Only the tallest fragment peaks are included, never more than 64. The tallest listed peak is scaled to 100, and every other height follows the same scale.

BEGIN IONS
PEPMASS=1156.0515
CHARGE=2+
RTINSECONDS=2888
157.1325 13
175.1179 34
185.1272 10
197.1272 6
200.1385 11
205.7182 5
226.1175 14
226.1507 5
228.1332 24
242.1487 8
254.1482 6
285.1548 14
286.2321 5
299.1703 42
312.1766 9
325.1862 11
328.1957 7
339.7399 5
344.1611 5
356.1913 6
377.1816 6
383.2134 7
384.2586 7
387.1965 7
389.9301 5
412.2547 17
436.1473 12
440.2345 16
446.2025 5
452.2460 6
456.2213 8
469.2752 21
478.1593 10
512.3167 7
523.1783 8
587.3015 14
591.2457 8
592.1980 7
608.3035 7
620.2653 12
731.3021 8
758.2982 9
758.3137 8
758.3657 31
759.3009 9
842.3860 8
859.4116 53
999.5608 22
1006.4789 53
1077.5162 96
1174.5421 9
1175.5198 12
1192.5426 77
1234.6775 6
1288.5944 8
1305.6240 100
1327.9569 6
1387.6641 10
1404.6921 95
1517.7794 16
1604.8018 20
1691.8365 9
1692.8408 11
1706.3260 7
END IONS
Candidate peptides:
1) AINLGC[Trioxidation]SSIVLDAFTGNFGAHR - probable, 90%
Formula: C99H155N29O33S; Mass error: -7.7 ppm; Bond coverage: 19 of 21; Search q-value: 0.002; Taxon: Flavobacterium johnsoniae
Peak labels: y(1) = 175.12, y(2) = 312.18, y(3) = 383.21, y(4) = 440.23, y(5) = 587.30, y(7) = 758.37, y(8) = 859.41, y(10) = 1077.52, y(11) = 1192.54, y(13) = 1404.69, y(14) = 1517.78, y(15) = 1604.80, y(16) = 1691.84, b(2) = 185.13, b(3) = 299.17, b(4) = 412.25, b(5) = 469.28, b(6) = 620.27, b(10) = 1006.48, b(13) = 1305.62, y(8)-NH3 = 842.39, y(11)-H2O = 1174.54, y(11)-NH3 = 1175.52, y(13)-NH3 = 1387.66, b(5)-NH3 = 452.25, b(13)-NH3 = 1288.59, a(2) = 157.13, a(4) = 384.26, IN-CO internal = 200.14, IN internal = 228.13, NLG internal = 285.15, AFTG internal = 377.18, NLGC[Trioxidation] internal = 436.15, y(16) isotope = 1692.84

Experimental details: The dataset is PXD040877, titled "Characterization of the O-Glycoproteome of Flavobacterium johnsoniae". Material from Flavobacterium johnsoniae UW101 was analysed. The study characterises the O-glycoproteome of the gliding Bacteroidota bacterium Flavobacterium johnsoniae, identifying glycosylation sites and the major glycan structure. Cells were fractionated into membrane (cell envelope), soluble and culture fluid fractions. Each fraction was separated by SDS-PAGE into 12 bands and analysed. Sample details: strain: UW101; material: soluble fraction; extract: SDS-PAGE gel bands, trypsin digest. The digestion used trypsin. Source instrument: Orbitrap Fusion Lumos.